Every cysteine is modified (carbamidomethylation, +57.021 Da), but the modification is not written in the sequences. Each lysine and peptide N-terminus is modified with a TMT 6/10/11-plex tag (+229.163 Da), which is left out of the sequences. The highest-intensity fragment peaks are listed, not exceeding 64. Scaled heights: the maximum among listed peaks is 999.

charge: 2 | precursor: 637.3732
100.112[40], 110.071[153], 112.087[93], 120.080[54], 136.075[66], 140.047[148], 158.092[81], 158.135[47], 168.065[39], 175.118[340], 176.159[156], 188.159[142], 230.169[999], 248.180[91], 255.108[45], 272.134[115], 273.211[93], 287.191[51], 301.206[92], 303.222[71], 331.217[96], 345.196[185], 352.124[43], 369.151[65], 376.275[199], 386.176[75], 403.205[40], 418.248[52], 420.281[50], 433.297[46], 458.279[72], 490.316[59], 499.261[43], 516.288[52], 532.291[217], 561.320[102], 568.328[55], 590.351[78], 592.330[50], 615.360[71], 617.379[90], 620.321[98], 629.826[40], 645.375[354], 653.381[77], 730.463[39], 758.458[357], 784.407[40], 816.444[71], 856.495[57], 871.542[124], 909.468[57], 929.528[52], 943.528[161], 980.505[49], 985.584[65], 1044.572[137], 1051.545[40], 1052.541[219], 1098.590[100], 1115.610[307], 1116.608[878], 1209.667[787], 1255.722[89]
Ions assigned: 112.087 is immonium R-NH3 | 158.092 is y1-NH3 | 175.118 is y1 | 230.169 is whole tag | 272.134 is y2-NH3 | 303.222 is a1 | 331.217 is b1 | 386.176 is y3-NH3 | 403.205 is y3 | 418.248 is b2 | 499.261 is y4-NH3 | 516.288 is y4 | 532.291 is b3 | 617.379 is a4 | 645.375 is b4 | 730.463 is a5 | 758.458 is b5 | 856.495 is y7 | 871.542 is b6 | 943.528 is y8 | 985.584 is b7
Likeliest peptide: TSNLLLNNR
How sure: very high, 99%
Calculated mass: 1272.7353 Da
Mass error: -2.7 ppm
Species: Nematostella vectensis
Residues whose order the peaks leave open: none

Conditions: The origin of the sample is Nematostella vectensis. The study defines the extracellular matrix proteome (matrisome) of the sea anemone Nematostella vectensis and how it changes across life stages. Decellularized mesoglea from planula larvae (3 dpf), primary polyps (10 dpf) and adults was analysed in biological triplicates by TMT9plex quantitative proteomics with high pH fractionation. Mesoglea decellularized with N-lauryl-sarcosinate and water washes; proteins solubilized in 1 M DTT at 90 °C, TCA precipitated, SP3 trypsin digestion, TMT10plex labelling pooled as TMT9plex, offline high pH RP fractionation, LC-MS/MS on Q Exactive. Recorded for this sample: material: decellularized mesoglea (extracellular matrix). Digestion protease: trypsin. What were the spectra measured on? Q Exactive.